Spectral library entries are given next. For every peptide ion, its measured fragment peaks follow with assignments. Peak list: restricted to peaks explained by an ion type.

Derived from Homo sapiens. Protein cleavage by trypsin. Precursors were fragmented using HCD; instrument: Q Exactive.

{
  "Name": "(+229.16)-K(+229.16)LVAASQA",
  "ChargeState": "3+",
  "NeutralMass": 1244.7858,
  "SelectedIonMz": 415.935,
  "x": [200.1030,201.0870,230.1700,288.1186,294.2177,350.7594,400.2935,435.8119,471.3304,505.8413,514.8495,587.4287],
  "rel_int": [4.0,17.7,21.1,3.9,9.2,39.0,92.6,100.0,42.3,21.1,7.5,3.7],
  "ann": ["y2-H2O+","y2-NH3+","cleaved tag","y3-NH3+","b1++","b2++","b3++","b4++","b5++","b6-H2O++","b6++","b1+"]
}
Confidence: high, 98%

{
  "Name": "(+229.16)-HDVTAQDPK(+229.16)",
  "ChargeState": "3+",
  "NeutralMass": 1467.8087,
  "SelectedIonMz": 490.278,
  "x": [173.0921,184.1182,230.1704,237.1680,241.6313,244.0929,291.1662,332.6847,367.2292,376.2758,473.3288,482.2564,553.3284,581.3245,588.3545,664.3636,682.3739,753.4088],
  "rel_int": [5.5,3.1,43.1,19.6,12.2,6.4,8.0,31.9,12.7,36.6,100.0,51.8,2.9,16.3,5.5,9.7,15.1,7.8],
  "ann": ["internal-TA","b1++","cleaved tag","y2++","b2++","internal-QD","b3++","b4-H2O++","b1+","y1+","y2+","b2+","a3+","b3+","y3+","b4-H2O+","b4+","b5+"]
}
Confidence: high, 99%

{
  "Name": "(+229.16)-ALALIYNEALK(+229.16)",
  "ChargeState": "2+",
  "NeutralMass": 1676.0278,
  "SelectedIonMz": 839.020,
  "x": [136.0759,230.1704,273.2127,301.2077,376.2760,386.2969,414.2916,457.3350,485.3290,489.3600,560.3976,570.4173,598.4131,711.4980,803.4822,874.5594,966.5479,988.5996,1079.6312,1117.6443,1188.6908,1263.7435],
  "rel_int": [11.1,100.0,27.5,51.7,46.7,8.4,60.4,8.1,82.1,21.9,18.3,9.0,75.8,27.2,16.0,9.0,28.7,4.4,12.4,9.0,8.6,5.1],
  "ann": ["imm(Y)","cleaved tag","a1+","b1+","y1+","a2+","b2+","a3+","b3+","y2+","y3+","a4+","b4+","b5+","y5+","b6+","y6+","b7+","y7+","b8+","b9+","y9+"]
}
Confidence: high, 99%

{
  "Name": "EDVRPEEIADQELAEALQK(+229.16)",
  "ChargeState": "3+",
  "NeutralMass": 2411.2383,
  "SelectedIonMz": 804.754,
  "x": [157.1336,185.1285,187.0716,201.0875,227.1027,230.1704,244.0929,258.1088,356.1446,373.1357,376.2760,487.3071,500.2466,504.3349,617.4191,688.4561,706.3226,726.3436,817.4983,837.3742,855.3852,888.5362,968.4700,1039.5071,1154.5323,1282.5935,1383.6401,1411.6360],
  "rel_int": [9.8,11.4,12.0,22.1,8.8,64.5,23.1,17.7,10.8,10.9,100.0,29.4,14.7,100.0,74.5,48.8,12.0,8.5,30.0,14.7,37.3,26.9,30.5,33.7,47.1,12.5,10.1,27.1],
  "ann": ["internal-IA-CO","internal-IA","internal-AD","internal-AE","internal-PE","cleaved tag","internal-DQ","internal-QE","internal-PEE","internal-DQE","y1+","y2-NH3+","b4+","y2+","y3+","y4+","b12++","b6+","y5+","b7-H2O+","b7+","y6+","b8+","b9+","b10+","b11+","a12+","b12+"]
}
Confidence: high, 99%